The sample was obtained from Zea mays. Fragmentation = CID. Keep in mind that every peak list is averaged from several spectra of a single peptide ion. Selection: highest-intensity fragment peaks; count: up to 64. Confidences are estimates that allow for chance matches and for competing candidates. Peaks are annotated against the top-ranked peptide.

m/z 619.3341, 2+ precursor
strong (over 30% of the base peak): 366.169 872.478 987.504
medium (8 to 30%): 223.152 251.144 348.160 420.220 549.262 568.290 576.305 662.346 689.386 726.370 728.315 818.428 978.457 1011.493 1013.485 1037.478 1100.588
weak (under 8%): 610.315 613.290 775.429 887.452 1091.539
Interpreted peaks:
223.152 a2
251.144 b2
348.160 b3-H2O
366.169 b3
420.220 y3
549.262 y4
576.305 b5
610.315 prec-H2O^2
613.290 internal-PLLEC[Carbamidomethyl]
662.346 y5
689.386 b6
726.370 internal-PLLEC[Carbamidomethyl]L
775.429 y6
818.428 b7
872.478 y7
978.457 b8
987.504 y8
1091.539 b9
1100.588 y9
Potential peptides:
1. HIDPLLEC[Carbamidomethyl]LK: 0.99
Elemental formula: C55H92N14O16S; Calculated monoisotopic mass: 1236.6536 Da; Order taken from the database: none